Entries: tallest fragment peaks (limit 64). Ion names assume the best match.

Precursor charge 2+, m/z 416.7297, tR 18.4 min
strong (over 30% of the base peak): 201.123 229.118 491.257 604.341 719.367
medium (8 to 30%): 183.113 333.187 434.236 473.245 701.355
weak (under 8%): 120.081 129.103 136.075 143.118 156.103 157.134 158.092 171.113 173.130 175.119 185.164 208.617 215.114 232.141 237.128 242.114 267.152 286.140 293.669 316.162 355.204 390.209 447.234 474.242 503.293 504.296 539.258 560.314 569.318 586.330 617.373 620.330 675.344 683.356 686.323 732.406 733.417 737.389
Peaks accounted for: int. LG-CO (143.118); y1-NH3 (158.092); int. LG (171.113); y1 (175.119); a2 (201.123); y4-H2O++ (208.617); y2-NH3 (215.114); b2 (229.118); y2 (232.141); y5-H2O++ (237.128); int. DLG (286.140); y6-H2O++ (293.669); y3-NH3 (316.162); y3 (333.187); y4 (434.236); y5-H2O (473.245); y5 (491.257); y6-H2O (586.330); y6 (604.341); y7-H2O (701.355); y7 (719.367)
Putative peptide: IDLGTTGR [99%]
Calculated monoisotopic mass: 831.4450 Da; Precursor mass error: -0.2 ppm; Explained intensity: 87%; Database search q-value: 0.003; Source protein: RNA-binding protein 39 (RBM39, Q14498); Residues: 349-356; Taxon: Homo sapiens; Measured neutral mass: 831.445 Da; Peptide ends: one end was not made by the enzyme; Residues whose order the peaks leave open: none

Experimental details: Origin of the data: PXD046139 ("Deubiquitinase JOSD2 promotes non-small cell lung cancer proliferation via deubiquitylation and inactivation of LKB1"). Sample source (organism): Homo sapiens. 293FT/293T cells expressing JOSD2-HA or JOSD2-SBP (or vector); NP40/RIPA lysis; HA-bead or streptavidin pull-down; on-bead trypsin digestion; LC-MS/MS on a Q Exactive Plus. Sample conditions: material: cell lysate affinity pull-down. For digestion, trypsin was used. The peptide ions were fragmented by HCD; the mass spectrometer was Q Exactive Plus.